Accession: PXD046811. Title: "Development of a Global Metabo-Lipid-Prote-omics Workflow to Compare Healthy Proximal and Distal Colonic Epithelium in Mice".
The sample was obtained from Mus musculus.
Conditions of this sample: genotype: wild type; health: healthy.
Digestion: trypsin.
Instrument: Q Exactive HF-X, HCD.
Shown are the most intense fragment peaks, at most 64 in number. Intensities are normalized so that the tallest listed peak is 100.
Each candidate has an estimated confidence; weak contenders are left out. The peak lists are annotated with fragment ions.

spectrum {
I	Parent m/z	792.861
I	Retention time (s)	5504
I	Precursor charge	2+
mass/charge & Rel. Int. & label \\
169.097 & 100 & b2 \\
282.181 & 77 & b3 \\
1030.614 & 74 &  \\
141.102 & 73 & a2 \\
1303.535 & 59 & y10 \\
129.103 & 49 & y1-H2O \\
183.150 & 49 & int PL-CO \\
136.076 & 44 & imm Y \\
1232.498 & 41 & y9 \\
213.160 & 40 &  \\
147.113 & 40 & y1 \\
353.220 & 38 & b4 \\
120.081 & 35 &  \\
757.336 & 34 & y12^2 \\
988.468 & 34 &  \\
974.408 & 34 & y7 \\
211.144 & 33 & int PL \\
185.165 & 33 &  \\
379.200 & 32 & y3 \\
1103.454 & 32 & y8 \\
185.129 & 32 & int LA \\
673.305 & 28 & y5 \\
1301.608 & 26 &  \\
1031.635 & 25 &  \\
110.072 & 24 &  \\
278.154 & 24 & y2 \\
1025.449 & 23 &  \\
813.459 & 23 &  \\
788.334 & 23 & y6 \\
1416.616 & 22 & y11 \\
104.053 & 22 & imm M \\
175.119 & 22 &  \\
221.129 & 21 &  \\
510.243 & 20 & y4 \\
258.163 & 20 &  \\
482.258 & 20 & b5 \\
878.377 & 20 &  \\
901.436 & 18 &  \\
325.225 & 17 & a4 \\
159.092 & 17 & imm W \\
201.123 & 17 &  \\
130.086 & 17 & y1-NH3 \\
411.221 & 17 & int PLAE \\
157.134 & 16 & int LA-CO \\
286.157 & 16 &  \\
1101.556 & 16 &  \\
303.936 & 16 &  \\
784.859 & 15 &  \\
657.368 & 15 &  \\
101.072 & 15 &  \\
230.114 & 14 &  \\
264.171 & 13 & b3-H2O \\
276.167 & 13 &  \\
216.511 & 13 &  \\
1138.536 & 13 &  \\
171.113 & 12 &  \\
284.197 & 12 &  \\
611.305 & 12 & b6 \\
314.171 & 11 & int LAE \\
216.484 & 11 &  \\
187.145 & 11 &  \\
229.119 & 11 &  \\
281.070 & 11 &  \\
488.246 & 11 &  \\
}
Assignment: APLAEEWDYMTMK 0.99
Molecular formula: C71H105N15O22S2; Monoisotopic mass: 1583.7000 Da; Matched intensity: 61%; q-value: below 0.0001; Source protein: Amine oxidase [flavin-containing] B (Maob, Q8BW75); Protein's organism: Mus musculus; Neutral mass: 1583.707 Da; Residues the ladder does not order: none